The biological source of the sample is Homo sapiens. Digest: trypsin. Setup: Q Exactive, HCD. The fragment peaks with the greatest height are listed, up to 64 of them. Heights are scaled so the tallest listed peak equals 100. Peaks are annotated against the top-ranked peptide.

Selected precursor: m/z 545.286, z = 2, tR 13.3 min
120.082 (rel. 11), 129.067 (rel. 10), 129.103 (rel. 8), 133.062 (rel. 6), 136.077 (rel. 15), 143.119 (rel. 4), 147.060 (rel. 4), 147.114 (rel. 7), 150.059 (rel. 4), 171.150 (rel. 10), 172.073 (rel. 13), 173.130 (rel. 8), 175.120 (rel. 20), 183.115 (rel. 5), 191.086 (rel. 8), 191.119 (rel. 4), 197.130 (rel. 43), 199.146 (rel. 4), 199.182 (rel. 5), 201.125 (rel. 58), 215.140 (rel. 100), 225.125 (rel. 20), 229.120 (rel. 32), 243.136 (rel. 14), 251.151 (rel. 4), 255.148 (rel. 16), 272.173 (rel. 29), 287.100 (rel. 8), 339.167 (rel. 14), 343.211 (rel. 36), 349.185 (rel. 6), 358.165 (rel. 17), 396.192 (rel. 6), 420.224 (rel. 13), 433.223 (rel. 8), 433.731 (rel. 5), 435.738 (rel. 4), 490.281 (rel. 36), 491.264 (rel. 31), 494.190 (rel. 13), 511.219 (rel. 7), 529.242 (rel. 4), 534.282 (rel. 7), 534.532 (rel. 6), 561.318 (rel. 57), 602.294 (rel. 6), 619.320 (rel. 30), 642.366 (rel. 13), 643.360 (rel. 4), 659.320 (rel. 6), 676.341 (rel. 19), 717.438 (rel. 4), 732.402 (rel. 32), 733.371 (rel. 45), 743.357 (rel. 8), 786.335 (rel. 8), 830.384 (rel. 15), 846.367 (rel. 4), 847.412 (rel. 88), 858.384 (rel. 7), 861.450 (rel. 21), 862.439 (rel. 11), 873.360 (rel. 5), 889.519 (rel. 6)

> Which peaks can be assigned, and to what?
175.120 -> y1 +R, 349.185 -> y3 +SS, 420.224 -> y4 +A, 491.264 -> y5 +A, 619.320 -> y6 +Q, 732.402 -> y7 +L, 861.450 -> y8 +E, 229.120 -> b2 +DL, 358.165 -> b3 +E, 602.294 -> y6-NH3, 201.125 -> a2

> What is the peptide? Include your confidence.
DLELQAASSR
Assignment confidence: 0.99

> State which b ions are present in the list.
b2 and b3.

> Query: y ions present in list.
y1, y3, y4, y5, y6, y7 and y8.

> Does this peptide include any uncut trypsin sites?
None.

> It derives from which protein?
Protein unc-13 homolog D (UNC13D, Q70J99), residues 880 to 889.